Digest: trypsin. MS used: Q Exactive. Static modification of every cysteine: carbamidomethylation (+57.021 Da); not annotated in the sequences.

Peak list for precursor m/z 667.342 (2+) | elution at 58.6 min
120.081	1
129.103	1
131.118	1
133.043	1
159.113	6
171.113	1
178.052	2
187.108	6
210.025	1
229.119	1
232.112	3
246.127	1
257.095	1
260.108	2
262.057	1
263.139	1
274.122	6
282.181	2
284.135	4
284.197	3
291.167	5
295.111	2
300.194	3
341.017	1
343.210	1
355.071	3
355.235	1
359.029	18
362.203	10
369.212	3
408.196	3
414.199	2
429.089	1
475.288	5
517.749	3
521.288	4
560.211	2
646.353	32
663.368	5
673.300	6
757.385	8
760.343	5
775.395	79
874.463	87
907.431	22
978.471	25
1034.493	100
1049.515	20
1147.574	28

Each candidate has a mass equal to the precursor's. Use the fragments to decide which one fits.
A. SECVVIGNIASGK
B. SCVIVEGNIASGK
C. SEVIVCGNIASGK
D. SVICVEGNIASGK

Answer: D

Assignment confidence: 0.99
Fragment assignments: 1034.493 y10 | 874.463 y9 | 775.395 y8 | 646.353 y7 | 1147.574 y11 | 362.203 y4 | 757.385 y8-H2O | 187.108 b2 | 274.122 internal IC | 159.113 a2 | 291.167 y3 | 475.288 y5 | 232.112 internal CV-CO | 300.194 b3 | 517.749 y10²⁺ | 260.108 internal CV | 414.199 internal EGNI | 282.181 b3-H2O | 129.103 y1-H2O | 133.043 Imm-C(cam) | 246.127 internal IC-CO | 229.119 internal VE